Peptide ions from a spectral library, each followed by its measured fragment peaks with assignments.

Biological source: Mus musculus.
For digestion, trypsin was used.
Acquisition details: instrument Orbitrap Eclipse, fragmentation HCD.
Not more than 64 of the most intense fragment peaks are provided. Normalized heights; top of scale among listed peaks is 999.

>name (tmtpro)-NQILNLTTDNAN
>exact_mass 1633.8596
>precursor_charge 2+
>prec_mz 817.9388
#m/z	intensidad	asignación
158.092	90
181.603	165
185.092	62	internal TT-H2O
186.087	105	y2-H2O
187.071	64	y2-NH3
200.139	73	internal LN-CO
203.102	54	internal TT
204.098	77	y2
215.139	41	internal LT
217.082	53	internal TD
228.134	136	internal LN
230.077	128	internal DN
230.170	44
256.093	49
274.162	68
284.088	62
301.114	110	y3-NH3
305.214	62	whole tag
311.171	50	internal NLT-H2O
313.115	36	internal TDN-H2O
316.706	35
329.182	31	internal NLT
330.704	176
331.125	81	internal TDN
341.219	39	internal ILN
387.246	108
387.748	118
399.115	42
402.162	117	internal TDNA
419.258	192	b1
432.172	36	internal TTDN
436.284	82
444.769	46
451.320	54
500.809	104
501.311	186
503.210	109
517.190	39	y5-NH3
519.321	92	a2
534.321	30
543.322	34
547.316	999	b2
551.835	44
632.405	207	a3
643.374	36	b3-NH3
660.400	898	b3
745.490	31	a4
752.412	42
773.485	521	b4
859.532	66	a5
871.507	39
887.527	557	b5
888.530	623	b5 M+1
889.514	54
972.616	34	a6
973.619	68
1000.611	170	b6
1001.614	295
1074.665	33
1084.646	78
1101.663	34	b7
1102.664	101
1318.737	46
1475.880	30
Assignment confidence: very high

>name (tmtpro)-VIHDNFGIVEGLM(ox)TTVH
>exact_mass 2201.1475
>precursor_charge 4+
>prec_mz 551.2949
#m/z	intensidad	asignación
110.072	97	imm(H)
120.081	27	imm(F)
143.118	38	internal GI-CO
156.077	223	y1
171.113	15	internal GI
180.102	13
181.599	24
201.124	18	internal TV
229.119	21	internal VE
249.091	34	internal M(ox)T
255.146	75	y2
268.130	15	internal VEG-H2O
286.141	19	internal VEG
305.215	17	whole tag
327.717	55	b3++
332.128	26
356.194	46	y3
376.289	18	a1
384.738	21
385.231	124	b4++
404.284	93	b1
419.741	14
428.255	71
429.181	18
431.197	17
433.247	22	b5-H2O++
439.231	18	y4-H2O
442.252	288	b5++
451.321	18
452.284	26
457.241	99	y4
492.784	37
493.277	38
501.789	156
506.781	25	b6-H2O++
515.786	169	b6++
517.368	139	b2
523.358	13
530.300	41
535.292	34	b7-H2O++
535.785	91	b7-NH3++
538.353	13
540.278	50	y5-CH4SO
543.796	28
544.297	999	b7++
571.227	23
578.329	28
586.266	29	y5-H2O
586.842	235
600.839	242	b8++
604.277	114	y5
650.374	45	b9++
654.427	51	b3
710.384	34	y7-CH4SO
714.895	13	b10++
743.406	38	b11++
769.454	36	b4
774.383	49	y7
821.416	15
839.426	23	y8-CH4SO
883.497	16	b5
885.414	19	y8-H2O
903.425	34	y8
1087.586	23	b7
Assignment confidence: very high

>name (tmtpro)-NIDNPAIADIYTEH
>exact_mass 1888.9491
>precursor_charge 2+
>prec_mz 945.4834
#m/z	intensidad	asignación
110.072	233	imm(H)
136.076	43	imm(Y)
156.077	685	y1
169.097	36	internal PA
181.602	59
201.124	22
221.104	33
230.171	32
247.108	31	internal YT-H2O
249.099	104
265.118	24	internal YT
267.109	219	y2-H2O
282.182	23	internal PAI
285.120	131	y2
300.156	64	internal IAD
305.215	29	whole tag
353.219	21	internal PAIA
368.157	35	y3-H2O
381.210	106
386.168	199	y3
391.263	28	a1
415.739	21
419.258	220	b1
429.736	277
442.744	24
451.258	21
456.742	62
465.255	316
468.246	140	internal PAIAD
504.347	61	a2
521.797	131
531.220	40	y4-H2O
532.342	145	b2
549.231	188	y4
549.369	24
557.315	27
582.289	25
606.316	35
647.369	410	b3
662.315	83	y5
716.393	31
733.417	65	a4
744.387	72	b4-NH3
760.411	31
761.412	999	b4
777.343	40	y6
848.380	78	y7
858.465	98	b5
901.507	86	a6
912.476	74	b6-NH3
928.499	25
929.502	542	b6
961.464	28	y8
1014.591	66	a7
1025.560	28	b7-NH3
1042.586	258	b7
1113.623	92	b8
1129.553	73	y10
1211.624	64	b9-NH3
1228.650	420	b9
1243.597	24	y11
1313.739	22	a10
1341.735	80	b10
1504.799	33	b11
Assignment confidence: very high